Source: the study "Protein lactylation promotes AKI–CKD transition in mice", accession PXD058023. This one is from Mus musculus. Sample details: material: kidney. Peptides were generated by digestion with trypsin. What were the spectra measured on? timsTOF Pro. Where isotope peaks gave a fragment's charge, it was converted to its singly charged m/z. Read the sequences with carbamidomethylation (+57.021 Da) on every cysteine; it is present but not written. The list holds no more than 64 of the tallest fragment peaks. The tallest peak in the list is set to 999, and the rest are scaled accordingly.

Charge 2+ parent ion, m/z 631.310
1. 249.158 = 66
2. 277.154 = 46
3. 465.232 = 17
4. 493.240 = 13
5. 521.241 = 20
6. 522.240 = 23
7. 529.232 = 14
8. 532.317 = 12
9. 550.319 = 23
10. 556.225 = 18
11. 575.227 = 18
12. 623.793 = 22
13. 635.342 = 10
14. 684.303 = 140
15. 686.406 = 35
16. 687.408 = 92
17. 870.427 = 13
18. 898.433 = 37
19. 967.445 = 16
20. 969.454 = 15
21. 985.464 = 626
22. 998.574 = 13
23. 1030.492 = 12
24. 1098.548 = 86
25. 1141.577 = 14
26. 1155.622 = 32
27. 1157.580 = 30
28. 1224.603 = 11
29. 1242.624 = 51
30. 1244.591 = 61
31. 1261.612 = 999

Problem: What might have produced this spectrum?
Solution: YISK(hib)YEMNK, probability 0.90

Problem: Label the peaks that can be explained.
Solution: y_4 521.241, y_5 684.303, y_6 898.433, y_7 985.464, y_7^2 493.240, y_8 1098.548, b_2 277.154, b_6 870.427, y_7-18 967.445, a_2 249.158, precursor 1261.612, SK(hib)Y internal 465.232

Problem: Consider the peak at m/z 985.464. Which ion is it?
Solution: At m/z 985.464: y_7, corresponding to the last 7 residues (SKYEMNK), charge 1+.

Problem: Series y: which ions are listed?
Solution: y4, y5, y6, y7 and y8.

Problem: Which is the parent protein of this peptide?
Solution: Complement C3 (C3, P01027), residues 1428 to 1436.

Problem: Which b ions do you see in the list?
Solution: b2 and b6.